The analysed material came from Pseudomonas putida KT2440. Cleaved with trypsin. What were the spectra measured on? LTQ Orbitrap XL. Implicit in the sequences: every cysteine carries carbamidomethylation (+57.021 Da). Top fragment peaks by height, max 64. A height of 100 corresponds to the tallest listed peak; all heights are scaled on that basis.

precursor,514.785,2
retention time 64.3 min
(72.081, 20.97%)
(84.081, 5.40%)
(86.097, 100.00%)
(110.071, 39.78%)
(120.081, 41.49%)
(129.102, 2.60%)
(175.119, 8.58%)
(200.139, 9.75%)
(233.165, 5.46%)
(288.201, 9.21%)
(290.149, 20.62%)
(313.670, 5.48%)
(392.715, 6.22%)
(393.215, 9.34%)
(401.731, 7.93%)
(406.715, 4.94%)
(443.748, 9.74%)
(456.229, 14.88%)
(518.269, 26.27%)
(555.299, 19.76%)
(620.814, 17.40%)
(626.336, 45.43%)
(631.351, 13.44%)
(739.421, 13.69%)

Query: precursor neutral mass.
Result 1027.555 Da; calc: (m/z − 1.00728) × 2.

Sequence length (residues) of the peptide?
It contains 10 residues.

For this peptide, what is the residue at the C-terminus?
R, that is, arginine.

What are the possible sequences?
AAFIAVHSGR
Match probability: 99%

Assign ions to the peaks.
- V immonium, 72.081
- L/I immonium, 86.097
- H immonium, 110.071
- F immonium, 120.081
- y1, 175.119
- b3, 290.149
- y6(2+), 313.670
- y8(2+), 443.748
- y4, 456.229
- y5, 555.299
- y6, 626.336
- y7, 739.421

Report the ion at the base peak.
The signal at m/z 86.097 corresponds to L/I immonium, namely the immonium ion of leucine or isoleucine.

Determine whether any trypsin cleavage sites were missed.
None were missed.

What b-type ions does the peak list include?
b3.

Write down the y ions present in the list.
y1, y4, y5, y6, y7 and y8.